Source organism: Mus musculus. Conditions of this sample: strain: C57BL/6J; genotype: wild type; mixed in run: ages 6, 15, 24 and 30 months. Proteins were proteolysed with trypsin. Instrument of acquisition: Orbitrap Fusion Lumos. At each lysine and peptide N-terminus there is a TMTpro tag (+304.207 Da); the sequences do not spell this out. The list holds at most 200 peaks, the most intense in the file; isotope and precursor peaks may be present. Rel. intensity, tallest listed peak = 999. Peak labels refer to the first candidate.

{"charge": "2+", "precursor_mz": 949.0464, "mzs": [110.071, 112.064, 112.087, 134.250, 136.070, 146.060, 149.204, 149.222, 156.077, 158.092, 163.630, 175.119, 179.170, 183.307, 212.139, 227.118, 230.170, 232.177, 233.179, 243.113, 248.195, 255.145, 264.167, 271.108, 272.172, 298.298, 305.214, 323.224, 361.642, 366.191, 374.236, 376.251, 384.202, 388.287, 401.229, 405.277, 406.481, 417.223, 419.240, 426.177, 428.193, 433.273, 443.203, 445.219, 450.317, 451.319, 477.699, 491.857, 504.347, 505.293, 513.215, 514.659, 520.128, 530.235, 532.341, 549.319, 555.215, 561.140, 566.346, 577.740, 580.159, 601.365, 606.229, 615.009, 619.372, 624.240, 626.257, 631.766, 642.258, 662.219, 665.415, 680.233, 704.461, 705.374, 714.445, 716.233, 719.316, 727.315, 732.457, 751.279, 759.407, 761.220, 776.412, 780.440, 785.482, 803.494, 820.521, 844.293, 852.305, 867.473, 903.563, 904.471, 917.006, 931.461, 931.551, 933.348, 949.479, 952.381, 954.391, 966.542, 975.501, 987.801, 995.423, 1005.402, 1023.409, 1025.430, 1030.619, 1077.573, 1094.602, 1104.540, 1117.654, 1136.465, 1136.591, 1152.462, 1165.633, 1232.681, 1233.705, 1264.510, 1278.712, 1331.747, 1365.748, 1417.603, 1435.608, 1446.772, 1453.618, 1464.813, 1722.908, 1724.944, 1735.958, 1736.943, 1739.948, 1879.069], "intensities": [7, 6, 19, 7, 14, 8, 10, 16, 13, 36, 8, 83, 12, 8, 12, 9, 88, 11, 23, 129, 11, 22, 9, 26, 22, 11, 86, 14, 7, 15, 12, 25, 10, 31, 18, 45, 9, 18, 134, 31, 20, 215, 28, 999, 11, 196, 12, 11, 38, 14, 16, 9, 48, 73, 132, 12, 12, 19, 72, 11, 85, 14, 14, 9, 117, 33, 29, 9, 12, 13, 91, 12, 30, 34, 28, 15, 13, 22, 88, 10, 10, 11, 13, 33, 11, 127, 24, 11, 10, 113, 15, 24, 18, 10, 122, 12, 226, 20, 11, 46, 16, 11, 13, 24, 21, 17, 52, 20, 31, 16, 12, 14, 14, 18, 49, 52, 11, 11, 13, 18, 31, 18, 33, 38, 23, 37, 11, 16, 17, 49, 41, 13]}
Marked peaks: b1 (433.273), y1 (451.319), b2 (532.341), b5 (803.494), b6 (931.551), b3 (619.372), y5 (867.473), y3 (665.415), b4 (732.457), whole tag (305.214), y2 (566.346), b7 (1030.619), b9 (1232.681), y8 (1165.633), y6 (966.542), a1 (405.277), b11 (1446.772), a2 (504.347), y11 (1464.813), y4 (780.440), y7 (1094.602), y10 (1365.748), a4 (704.461), b4-H2O (714.445), y7-NH3 (1077.573), b10 (1331.747), a6 (903.563), b3-H2O (601.365), y9 (1278.712), b8 (1117.654), y2-NH3 (549.319), b5-H2O (785.482)
Proposed peptide: QVSLAQVSDVDK 0.99
Mods: only the fixed ones | Calculated mass: 1896.0813 Da | Intensity explained: 37% | Bond coverage: 11 of 11 | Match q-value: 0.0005 | Protein: Cytosolic 10-formyltetrahydrofolate dehydrogenase (Aldh1l1, Q8R0Y6) | Organism: Mus musculus | Observed mass: 1896.078 Da | Specificity: one end was not made by the enzyme | Residues the ladder does not order: none